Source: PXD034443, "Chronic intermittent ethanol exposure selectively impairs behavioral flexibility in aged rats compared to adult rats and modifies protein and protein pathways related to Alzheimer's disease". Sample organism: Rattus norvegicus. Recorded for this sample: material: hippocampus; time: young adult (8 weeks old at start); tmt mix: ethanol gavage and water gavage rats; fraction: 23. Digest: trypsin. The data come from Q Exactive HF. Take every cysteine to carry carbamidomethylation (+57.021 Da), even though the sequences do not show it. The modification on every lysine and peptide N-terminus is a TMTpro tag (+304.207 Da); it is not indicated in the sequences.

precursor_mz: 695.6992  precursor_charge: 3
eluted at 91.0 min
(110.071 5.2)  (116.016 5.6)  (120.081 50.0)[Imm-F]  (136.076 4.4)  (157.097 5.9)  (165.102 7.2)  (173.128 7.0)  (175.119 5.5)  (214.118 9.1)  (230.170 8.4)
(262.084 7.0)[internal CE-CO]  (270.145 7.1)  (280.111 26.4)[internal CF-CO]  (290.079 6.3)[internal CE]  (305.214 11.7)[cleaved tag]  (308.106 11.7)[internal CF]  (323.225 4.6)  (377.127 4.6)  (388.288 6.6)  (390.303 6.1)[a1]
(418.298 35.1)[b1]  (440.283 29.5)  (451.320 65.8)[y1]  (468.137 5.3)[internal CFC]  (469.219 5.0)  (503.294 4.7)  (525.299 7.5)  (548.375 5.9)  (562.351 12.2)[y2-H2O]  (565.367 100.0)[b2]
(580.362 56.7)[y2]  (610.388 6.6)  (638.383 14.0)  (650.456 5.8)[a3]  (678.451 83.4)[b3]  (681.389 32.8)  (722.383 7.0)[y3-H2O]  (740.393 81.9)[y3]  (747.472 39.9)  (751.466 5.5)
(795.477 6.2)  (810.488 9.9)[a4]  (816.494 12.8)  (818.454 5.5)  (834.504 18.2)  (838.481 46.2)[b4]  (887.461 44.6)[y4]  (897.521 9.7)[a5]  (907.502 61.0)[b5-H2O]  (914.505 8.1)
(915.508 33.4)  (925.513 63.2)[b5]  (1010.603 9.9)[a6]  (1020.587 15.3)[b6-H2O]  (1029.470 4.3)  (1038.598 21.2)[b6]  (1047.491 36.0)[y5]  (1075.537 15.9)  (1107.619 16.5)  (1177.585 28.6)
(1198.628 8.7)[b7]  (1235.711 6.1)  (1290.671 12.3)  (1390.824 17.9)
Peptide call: LFLCSICFCEK
Conf.: 99%
Mods: only the fixed ones
Elemental formula: C81[13C]14H151N17[15N]4O24S3
Calculated monoisotopic mass: 2084.0754 Da
Precursor error: +0.2 ppm
Bond coverage: 10 of 10
Observed mass: 2084.076 Da